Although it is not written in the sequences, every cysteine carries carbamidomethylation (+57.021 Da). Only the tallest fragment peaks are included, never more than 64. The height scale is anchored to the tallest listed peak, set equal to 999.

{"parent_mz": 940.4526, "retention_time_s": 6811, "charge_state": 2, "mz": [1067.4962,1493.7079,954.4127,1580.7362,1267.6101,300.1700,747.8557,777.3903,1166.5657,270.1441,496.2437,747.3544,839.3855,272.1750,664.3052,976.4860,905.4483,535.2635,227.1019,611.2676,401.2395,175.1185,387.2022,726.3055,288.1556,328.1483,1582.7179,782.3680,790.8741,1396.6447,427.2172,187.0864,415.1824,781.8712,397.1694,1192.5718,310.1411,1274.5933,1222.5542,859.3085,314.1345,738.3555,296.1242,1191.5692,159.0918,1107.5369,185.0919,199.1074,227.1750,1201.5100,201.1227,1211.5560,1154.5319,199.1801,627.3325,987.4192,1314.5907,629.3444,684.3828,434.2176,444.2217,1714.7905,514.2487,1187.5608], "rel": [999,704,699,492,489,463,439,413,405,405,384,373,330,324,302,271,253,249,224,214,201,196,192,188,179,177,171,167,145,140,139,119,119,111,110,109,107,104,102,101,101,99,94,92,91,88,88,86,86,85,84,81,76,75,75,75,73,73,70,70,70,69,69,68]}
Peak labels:
175.12	y1
496.24	y4
726.31	y6
839.39	y7
954.41	y8
1067.50	y9
1166.57	y10
1267.61	y11
1396.64	y12
1493.71	y13
747.35	y13^2+
1580.74	y14
790.87	y14^2+
300.17	b2
387.20	b3
738.36	y13-H2O^2+
781.87	y14-H2O^2+
272.18	a2
185.09	int. SP
199.11	int. PE-CO
201.12	int. TV
227.10	int. PE
296.12	int. SPE-H2O
310.14	int. PET-H2O
314.13	int. SPE
328.15	int. PET
415.18	int. SPET
427.22	int. PETV
159.09	Imm-W
747.86	y13^2+ 13C
782.37	y14-H2O^2+ 13C
Putative peptide: LWSPETVIDIDDAYSR (secure)
Modified residues: none; Theoretical neutral mass: 1878.9000 Da; Intensity explained: 65%; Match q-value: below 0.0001; Measured neutral mass: 1878.891 Da
Probable second peptide in the scan: SSILLDVKPWDDETDMAQLETCVR, 3+, precursor 941.12. Ions: b3 288.16, b4 401.24, y3 434.22, y4 535.26, b6 629.34, y5 664.31, y6 777.39, y7 905.45, y8 976.49, y10 1222.55

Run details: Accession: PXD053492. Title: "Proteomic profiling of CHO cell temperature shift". Organism(s): Cricetulus griseus. Recorded for this sample: strain: CHO-K1 (monoclonal antibody producing); material: cells; medium: SFM-II; treatment: temperature shift to 31 °C. Proteolysis: trypsin. Fragmentation: HCD; instrument: Orbitrap Eclipse.